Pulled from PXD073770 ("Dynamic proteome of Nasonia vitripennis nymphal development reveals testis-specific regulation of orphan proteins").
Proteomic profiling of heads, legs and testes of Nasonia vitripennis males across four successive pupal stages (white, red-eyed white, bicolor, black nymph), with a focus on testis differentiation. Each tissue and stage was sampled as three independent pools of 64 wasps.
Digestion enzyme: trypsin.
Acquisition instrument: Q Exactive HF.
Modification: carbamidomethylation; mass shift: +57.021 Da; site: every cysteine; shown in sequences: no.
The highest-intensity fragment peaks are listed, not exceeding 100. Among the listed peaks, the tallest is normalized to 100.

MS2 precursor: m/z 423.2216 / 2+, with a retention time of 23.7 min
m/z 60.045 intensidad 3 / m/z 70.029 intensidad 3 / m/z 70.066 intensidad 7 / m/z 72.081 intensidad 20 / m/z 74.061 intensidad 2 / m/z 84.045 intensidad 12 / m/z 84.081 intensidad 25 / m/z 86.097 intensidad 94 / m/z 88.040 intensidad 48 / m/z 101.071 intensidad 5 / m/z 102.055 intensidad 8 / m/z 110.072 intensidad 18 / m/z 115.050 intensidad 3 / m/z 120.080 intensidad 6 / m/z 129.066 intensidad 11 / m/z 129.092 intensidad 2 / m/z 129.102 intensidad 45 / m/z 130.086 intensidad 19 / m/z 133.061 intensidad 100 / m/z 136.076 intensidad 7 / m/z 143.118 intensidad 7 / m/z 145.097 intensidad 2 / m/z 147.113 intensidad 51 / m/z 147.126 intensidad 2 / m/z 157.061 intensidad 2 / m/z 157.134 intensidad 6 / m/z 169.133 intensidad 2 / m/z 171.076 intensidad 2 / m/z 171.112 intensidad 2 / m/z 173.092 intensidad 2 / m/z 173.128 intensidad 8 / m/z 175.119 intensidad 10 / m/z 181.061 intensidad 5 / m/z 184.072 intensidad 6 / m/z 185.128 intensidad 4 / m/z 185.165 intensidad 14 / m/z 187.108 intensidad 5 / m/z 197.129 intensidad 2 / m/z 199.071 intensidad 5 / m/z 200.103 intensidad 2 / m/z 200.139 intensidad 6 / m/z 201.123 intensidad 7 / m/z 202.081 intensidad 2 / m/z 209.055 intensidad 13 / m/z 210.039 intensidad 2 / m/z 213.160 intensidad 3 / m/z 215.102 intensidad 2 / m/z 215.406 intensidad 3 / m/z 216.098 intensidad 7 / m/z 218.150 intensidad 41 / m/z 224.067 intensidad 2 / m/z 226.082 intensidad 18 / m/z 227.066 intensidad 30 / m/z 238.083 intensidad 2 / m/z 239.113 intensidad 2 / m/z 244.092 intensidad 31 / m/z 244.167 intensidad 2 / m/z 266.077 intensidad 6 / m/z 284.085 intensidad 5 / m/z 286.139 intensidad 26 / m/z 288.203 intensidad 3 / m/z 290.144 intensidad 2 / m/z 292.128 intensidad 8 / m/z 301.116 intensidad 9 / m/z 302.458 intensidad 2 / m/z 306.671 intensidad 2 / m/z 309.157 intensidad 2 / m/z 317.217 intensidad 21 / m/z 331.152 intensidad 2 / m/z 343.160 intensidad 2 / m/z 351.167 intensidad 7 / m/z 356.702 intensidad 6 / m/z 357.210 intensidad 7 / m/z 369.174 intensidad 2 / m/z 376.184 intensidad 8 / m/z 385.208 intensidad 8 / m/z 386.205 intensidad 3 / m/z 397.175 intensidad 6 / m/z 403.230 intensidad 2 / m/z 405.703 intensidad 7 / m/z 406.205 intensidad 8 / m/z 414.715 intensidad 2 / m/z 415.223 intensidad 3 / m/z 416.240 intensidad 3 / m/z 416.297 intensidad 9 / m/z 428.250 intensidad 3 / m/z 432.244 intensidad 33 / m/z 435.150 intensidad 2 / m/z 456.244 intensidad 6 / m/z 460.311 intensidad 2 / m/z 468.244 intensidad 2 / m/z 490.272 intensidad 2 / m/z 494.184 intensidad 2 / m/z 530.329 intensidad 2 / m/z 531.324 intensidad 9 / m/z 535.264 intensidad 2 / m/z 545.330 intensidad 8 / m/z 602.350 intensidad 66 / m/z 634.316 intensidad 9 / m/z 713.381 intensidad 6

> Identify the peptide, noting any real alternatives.
DQGIDVAK (confidence 0.99)

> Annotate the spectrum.
147.113 (y1), 218.150 (y2), 317.217 (y3), 432.244 (y4), 545.330 (y5), 602.350 (y6), 244.092 (b2), 301.116 (b3), 129.102 (y1-H2O), 130.086 (y1-NH3), 200.139 (y2-H2O), 201.123 (y2-NH3), 415.223 (y4-NH3), 713.381 (y7-NH3), 356.702 (y7-H2O(2+)), 226.082 (b2-H2O), 227.066 (b2-NH3), 284.085 (b3-NH3), 397.175 (b4-NH3), 88.040 (a1), 216.098 (a2), 143.118 (GI-CO internal), 171.112 (GI internal), 187.108 (DV-CO internal), 215.102 (DV internal), 286.139 (GID internal), 385.208 (GIDV internal), 72.081 (imm V), 84.045 (imm Q-NH3), 84.081 (imm K-NH3), 86.097 (imm L/I), 101.071 (imm Q)

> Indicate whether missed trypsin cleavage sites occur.
No, none.

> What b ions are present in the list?
b2 and b3.